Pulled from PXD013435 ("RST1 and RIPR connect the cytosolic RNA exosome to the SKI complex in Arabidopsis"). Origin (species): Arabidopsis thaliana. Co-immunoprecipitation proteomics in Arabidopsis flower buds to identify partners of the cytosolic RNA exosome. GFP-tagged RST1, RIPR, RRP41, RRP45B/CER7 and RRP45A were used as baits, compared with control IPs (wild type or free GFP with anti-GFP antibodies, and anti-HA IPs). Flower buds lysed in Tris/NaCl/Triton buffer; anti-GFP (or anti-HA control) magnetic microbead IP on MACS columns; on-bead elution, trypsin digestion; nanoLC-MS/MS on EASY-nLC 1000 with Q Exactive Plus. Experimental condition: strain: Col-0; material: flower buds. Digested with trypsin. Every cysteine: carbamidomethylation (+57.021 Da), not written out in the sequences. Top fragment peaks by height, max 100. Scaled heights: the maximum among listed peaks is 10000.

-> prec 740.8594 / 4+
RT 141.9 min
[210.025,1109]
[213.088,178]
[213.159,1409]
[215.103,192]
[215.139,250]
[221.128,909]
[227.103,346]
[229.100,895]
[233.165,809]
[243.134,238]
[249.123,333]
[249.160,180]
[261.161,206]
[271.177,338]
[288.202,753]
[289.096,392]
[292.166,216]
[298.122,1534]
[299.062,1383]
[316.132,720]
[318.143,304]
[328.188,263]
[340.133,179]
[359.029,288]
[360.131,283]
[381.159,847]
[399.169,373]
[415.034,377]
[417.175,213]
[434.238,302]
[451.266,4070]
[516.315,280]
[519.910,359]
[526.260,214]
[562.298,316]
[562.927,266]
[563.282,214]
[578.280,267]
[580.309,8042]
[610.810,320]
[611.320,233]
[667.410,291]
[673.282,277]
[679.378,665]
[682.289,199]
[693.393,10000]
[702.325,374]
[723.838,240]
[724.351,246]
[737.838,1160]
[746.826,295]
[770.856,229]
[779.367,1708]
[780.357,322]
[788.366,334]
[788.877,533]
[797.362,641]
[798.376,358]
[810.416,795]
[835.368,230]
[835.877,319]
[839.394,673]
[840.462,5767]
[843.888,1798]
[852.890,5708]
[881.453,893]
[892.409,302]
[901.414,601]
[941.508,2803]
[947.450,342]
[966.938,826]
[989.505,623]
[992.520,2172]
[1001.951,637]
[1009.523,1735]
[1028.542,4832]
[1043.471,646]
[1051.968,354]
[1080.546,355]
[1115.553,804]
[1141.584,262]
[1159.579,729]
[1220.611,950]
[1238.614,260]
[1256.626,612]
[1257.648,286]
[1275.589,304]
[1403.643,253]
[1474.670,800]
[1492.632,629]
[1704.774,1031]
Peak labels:
- y5, 693.39
- y4, 580.31
- y6, 840.46
- b14^2, 852.89
- y8, 1028.54
- y3, 451.27
- y7, 941.51
- b14-H2O^2, 843.89
- b13-H2O^2, 779.37
- int PMS-H2O, 298.12
- b2, 213.16
- b12^2, 737.84
- b14, 1704.77
- int TF-CO, 221.13
- int PM, 229.10
- b16^2, 966.94
- int FL-CO, 233.17
- b9, 1115.55
- b12, 1474.67
- y2, 288.20
- y9, 1159.58
- int PMS, 316.13
- y10, 1256.63
- b15^2, 901.41
- int CQ, 289.10
- b11^2, 702.33
- b18-H2O^2, 1051.97
- int EP, 227.10
- y2-NH3, 271.18
- b13^2, 788.37
- int TF, 249.12
- y4-H2O, 562.30
- b10, 1275.59
- y3-NH3, 434.24
- b15-H2O^2, 892.41
- int CQA, 360.13
- b3, 328.19
- y10-H2O, 1238.61
- b11, 1403.64
- int LE-CO, 215.14
- int LE, 243.13
- int YK, 292.17
- y4-NH3, 563.28
- int FL, 261.16
- int VD, 215.10
Ranking: {"LVDDYKHMLCQATEPMSTFLEYIR": "90%"}
Formula: C131H202N32O40S3
Error: +5.6 ppm
Matched intensity: 74%
Bonds covered: 16 of 23
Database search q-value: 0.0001
Residues whose order the peaks leave open: L1-V2, D4-L9, I23-R24